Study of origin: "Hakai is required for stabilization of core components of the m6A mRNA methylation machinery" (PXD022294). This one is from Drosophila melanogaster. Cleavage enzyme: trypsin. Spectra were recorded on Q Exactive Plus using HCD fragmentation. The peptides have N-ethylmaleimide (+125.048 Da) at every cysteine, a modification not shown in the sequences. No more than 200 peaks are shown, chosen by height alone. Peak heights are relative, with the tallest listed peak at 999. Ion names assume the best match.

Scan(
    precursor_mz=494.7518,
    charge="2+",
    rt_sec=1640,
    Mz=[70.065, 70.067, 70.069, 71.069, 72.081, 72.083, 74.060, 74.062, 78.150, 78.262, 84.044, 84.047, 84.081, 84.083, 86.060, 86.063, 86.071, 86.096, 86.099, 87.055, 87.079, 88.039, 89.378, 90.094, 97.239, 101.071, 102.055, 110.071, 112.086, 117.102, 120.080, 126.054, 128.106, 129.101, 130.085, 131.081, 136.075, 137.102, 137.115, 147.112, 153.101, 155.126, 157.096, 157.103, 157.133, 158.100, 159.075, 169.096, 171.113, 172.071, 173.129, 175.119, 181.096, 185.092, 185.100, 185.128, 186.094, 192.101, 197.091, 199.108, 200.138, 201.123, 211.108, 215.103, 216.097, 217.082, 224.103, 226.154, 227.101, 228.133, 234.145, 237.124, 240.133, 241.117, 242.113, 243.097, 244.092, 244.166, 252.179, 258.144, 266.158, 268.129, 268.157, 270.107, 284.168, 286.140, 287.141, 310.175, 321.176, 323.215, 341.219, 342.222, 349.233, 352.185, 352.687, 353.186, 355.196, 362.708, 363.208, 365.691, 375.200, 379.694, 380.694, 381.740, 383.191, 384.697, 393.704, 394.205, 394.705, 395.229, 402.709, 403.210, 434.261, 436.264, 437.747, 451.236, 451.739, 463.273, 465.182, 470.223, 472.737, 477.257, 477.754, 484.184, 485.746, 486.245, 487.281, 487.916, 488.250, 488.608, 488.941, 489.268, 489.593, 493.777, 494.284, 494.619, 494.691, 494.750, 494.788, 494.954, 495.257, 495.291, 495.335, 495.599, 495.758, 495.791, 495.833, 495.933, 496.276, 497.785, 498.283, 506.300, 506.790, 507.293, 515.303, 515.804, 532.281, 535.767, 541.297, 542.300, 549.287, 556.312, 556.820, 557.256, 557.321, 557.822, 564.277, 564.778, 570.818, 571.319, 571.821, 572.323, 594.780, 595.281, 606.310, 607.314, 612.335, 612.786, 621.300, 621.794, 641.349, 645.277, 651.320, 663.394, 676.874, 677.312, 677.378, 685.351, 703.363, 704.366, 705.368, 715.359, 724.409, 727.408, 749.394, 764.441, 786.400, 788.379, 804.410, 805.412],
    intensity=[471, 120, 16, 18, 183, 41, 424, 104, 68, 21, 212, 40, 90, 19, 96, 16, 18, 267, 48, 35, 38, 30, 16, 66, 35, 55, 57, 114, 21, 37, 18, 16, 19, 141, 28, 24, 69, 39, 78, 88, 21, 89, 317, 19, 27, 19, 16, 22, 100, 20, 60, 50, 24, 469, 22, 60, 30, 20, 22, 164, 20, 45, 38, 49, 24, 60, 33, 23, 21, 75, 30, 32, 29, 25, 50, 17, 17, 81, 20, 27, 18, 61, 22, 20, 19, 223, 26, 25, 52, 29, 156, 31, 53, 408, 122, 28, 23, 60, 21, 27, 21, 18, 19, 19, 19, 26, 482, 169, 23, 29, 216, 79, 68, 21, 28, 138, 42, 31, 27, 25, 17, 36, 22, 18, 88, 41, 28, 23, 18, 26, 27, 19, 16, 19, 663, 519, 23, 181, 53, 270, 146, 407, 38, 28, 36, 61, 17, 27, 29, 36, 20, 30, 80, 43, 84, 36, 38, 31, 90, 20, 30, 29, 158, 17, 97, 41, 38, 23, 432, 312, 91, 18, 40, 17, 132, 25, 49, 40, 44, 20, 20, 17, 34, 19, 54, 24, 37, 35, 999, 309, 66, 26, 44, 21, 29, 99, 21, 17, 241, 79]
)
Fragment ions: 147.112 is y_1 +K, 234.145 is y_2 +S, 321.176 is y_3 +S, 434.261 is y_4 +L, 549.287 is y_5 +D, 606.310 is y_6 +G, 703.363 is y_7 +P, 352.185 is y_7 2+, 804.410 is y_8 +T, 402.709 is y_8 2+, 451.236 is y_9 2+ +P, 185.092 is b_2 +SP, 286.140 is b_3 +T, 383.191 is b_4 +P, 129.101 is y_1-H2O, 130.085 is y_1-NH3, 685.351 is y_7-H2O, 786.400 is y_8-H2O, 393.704 is y_8-H2O 2+, 268.129 is b_3-H2O, 157.096 is a_2, 258.144 is a_3, 355.196 is a_4, 485.746 is p-H2O 2+, 494.750 is p 2+, 171.113 is internal PT-CO, 173.129 is internal LS-CO, 181.096 is internal PT-H2O, 199.108 is internal PT, 201.123 is internal LS, 270.107 is internal PGD, 470.223 is internal PGDLS, 557.256 is internal PGDLSS, 70.065 is immonium P, 74.060 is immonium T, 84.081 is immonium K-NH3, 86.096 is immonium L/I, 88.039 is immonium D, 71.069 is immonium P isotope, 158.100 is a_2 isotope, 186.094 is b_2 isotope, 287.141 is b_3 isotope, 352.687 is y_7 2+ isotope, 353.186 is y_7 2+ 2nd isotope, 394.205 is y_8-H2O 2+ isotope, 394.705 is y_8-H2O 2+ 2nd isotope, 403.210 is y_8 2+ isotope, 451.739 is y_9 2+ isotope, 486.245 is p-H2O 2+ isotope, 607.314 is y_6 isotope, 704.366 is y_7 isotope, 705.368 is y_7 2nd isotope, 805.412 is y_8 isotope
Peptide call: SPTPGDLSSK [very strong, 99%]
Mods: none
Calculated monoisotopic mass: 987.4873 Da
Precursor error: +1.8 ppm
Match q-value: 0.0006